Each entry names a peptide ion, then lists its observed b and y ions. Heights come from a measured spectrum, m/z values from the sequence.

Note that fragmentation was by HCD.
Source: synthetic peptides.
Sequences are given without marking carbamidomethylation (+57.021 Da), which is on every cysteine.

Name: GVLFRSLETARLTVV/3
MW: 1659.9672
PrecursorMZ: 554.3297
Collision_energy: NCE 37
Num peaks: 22
118.086 20 y1
157.097 12 b2
217.155 5 y2
270.181 3 b3
537.801 5 b10 2+
573.351 3 b5
587.388 3 y5
615.851 12 b11 2+
622.870 10 y11 2+
658.425 8 y6
660.383 3 b6
672.393 6 b12 2+
696.404 37 y12 2+
722.917 24 b13 2+
752.946 100 y13 2+
759.472 21 y7
772.451 5 b14 2+
773.467 4 b7
888.515 7 y8
902.509 4 b8
1001.599 2 y9
1088.631 5 y10

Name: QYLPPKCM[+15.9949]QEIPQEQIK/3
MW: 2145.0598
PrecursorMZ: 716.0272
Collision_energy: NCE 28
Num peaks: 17
147.113 4 y1
260.197 3 y2
292.129 20 b2
371.708 13 y6 2+
388.255 2 y3
405.213 21 b3
517.298 2 y4
645.357 3 y5
646.294 1 b10 2+
742.409 57 y6
774.381 1 y12 2+
822.908 13 y13 2+
855.493 9 y7
871.434 100 y14 2+
927.976 21 y15 2+
984.536 3 y8
1112.595 1 y9

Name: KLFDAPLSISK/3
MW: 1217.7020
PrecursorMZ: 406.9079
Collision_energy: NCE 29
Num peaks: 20
147.113 14 y1
217.634 1 y4 2+
234.145 57 y2
242.186 4 b2
252.644 1 b4 2+
288.163 4 b5 2+
322.703 37 y6 2+
336.689 2 b6 2+
347.229 13 y3
358.221 1 y7 2+
389.255 10 b3
434.261 79 y4
504.282 45 b4
547.345 49 y5
575.319 100 b5
644.398 35 y6
672.372 6 b6
715.435 1 y7
785.456 4 b7
830.462 1 y8